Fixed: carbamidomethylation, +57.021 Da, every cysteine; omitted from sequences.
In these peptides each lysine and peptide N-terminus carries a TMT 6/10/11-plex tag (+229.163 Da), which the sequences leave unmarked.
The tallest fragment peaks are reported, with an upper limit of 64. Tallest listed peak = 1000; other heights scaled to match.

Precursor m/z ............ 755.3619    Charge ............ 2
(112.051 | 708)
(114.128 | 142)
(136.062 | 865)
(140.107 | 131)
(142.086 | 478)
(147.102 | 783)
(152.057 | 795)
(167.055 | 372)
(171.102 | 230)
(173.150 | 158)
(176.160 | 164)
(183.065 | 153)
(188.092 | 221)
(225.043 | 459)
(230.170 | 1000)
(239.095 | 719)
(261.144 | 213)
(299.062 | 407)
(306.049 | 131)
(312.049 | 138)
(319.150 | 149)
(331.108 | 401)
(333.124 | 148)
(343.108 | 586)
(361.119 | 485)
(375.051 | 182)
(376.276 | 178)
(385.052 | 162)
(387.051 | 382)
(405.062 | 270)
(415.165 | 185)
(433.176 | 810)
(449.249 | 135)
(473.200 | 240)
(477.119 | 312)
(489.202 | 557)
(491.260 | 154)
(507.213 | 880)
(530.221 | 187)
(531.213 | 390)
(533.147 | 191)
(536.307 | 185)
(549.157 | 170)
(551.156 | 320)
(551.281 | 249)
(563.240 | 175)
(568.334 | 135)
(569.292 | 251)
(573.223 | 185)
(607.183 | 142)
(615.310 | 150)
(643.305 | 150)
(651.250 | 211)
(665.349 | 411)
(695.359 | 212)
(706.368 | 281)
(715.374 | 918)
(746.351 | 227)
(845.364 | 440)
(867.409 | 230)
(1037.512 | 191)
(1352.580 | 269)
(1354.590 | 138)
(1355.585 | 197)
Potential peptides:
  Y(ph)GISDECK, probability 90%
Calculated monoisotopic mass: 1508.6988 Da
Precursor error: +6.9 ppm
Matched intensity: 18%
Source protein: Titin (TTN, Q8WZ42)
Residues: 16506-16513
Assignments:
cleaved tag 230.170
y1 376.276
b1 473.200
b2 530.221
y2 536.307
a3 615.310
b3 643.305
y3 665.349
precursor-H3PO4^2 706.368
precursor-H2O^2 746.351
b5 845.364
y5 867.409
y7 1037.512

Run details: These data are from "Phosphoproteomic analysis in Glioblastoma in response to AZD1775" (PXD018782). The sample analysed here came from Homo sapiens. Sample details: strain: patient-derived xenograft line GBM22; material: glioblastoma xenograft tumour tissue; health: glioblastoma; method: TMT10plex labelling. Cleavage enzyme: trypsin. Ion dissociation was performed by HCD.